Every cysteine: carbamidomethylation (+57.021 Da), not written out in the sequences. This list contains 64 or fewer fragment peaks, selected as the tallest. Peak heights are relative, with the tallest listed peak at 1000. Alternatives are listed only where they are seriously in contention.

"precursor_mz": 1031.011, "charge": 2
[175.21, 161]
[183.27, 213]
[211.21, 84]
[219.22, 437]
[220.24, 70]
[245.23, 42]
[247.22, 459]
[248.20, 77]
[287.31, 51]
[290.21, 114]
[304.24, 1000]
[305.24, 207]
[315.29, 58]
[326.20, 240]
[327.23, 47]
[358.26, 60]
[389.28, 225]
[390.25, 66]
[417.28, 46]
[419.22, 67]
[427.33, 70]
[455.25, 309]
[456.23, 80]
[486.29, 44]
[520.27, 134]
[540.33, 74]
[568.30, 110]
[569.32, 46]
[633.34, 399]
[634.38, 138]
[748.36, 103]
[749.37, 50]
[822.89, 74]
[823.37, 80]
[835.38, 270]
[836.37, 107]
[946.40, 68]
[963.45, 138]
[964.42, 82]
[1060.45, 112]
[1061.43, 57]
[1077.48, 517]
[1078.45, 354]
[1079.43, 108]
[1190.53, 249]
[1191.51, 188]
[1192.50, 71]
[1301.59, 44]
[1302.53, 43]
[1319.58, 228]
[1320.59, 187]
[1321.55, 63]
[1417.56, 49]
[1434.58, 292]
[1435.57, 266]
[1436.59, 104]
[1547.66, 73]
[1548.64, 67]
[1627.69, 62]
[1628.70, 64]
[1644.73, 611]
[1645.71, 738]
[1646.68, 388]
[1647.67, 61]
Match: FVGLPIDEINQSDLTEDR [confident]
Molecular formula: C89H141N23O33
Share of listed intensity explained: 75%
Cleavages seen: 16 of 17
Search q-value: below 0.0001
Protein: Flavodoxin (Tery_2559, Q111R5)
Order not fixed by the main ion series: F1-V2
Fragment ions: 175.21 (y1), 219.22 (a2), 247.22 (b2), 290.21 (y2), 304.24 (b3), 389.28 (a4), 417.28 (b4), 419.22 (y3), 486.29 (a5), 520.27 (y4), 633.34 (y5), 634.38 (y5 isotope), 748.36 (y6), 749.37 (y6 isotope), 823.37 (y14(2+)), 835.38 (y7), 836.37 (y7 isotope), 946.40 (y8-NH3), 963.45 (y8), 964.42 (y8 isotope), 1060.45 (y9-NH3), 1061.43 (y9-NH3 isotope), 1077.48 (y9), 1078.45 (y9 isotope), 1190.53 (y10), 1191.51 (y10 isotope), 1301.59 (y11-H2O), 1319.58 (y11), 1320.59 (y11 isotope), 1417.56 (y12-NH3), 1434.58 (y12), 1435.57 (y12 isotope), 1547.66 (y13), 1548.64 (y13 isotope), 1627.69 (y14-NH3), 1628.70 (y14-NH3 isotope), 1644.73 (y14), 1645.71 (y14 isotope)

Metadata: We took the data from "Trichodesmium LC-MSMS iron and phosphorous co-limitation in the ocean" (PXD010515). Biological source: Trichodesmium erythraeum IMS101. Peptides were generated by digestion with trypsin. Instrument = Orbitrap Fusion. Low-resolution MS/MS; allow 0.5 m/z on fragment masses.